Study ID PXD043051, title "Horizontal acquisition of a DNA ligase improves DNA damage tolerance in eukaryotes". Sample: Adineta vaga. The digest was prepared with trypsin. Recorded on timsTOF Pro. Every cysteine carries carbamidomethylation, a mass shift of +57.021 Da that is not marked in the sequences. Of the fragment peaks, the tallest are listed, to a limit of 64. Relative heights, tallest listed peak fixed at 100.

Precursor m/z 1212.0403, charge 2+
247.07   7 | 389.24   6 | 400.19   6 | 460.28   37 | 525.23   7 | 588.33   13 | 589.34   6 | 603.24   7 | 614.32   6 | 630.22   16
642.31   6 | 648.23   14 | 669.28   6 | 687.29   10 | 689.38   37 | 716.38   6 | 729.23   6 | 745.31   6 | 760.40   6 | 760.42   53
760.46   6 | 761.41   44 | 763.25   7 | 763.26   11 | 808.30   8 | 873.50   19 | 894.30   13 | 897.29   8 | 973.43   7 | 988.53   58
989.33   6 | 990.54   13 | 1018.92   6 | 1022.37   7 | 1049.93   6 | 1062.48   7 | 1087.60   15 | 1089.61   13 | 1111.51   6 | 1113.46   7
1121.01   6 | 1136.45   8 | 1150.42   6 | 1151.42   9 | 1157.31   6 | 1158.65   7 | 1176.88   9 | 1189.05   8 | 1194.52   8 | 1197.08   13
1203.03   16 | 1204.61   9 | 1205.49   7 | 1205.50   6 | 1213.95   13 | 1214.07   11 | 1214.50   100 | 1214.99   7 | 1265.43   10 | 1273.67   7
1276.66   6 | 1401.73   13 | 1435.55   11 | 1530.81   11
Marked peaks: 389.24 y3 +LEK, 460.28 y4 +A, 588.33 y5 +Q, 689.38 y6 +T, 760.42 y7 +A, 873.50 y8 +I, 988.53 y9 +D, 1087.60 y10 +V, 1158.65 y11 +A, 1273.67 y12 +D, 1401.73 y13 +Q, 648.23 b6, 763.26 b7 +D, 894.30 b8 +M, 1022.37 b9 +Q, 1150.42 b10 +Q, 1265.43 b11 +D, 1435.55 b13 +AV, 630.22 b6-18, 1203.03 p-18^2+
Matches:
  NADMSEDMQQDAVDIATQALEK | 0.99
PTMs: none
Monoisotopic mass: 2422.0628 Da
Precursor error: +1.3 ppm
Bond coverage: 14 of 21
Residues whose order the peaks leave open: N1-E6, L20-K22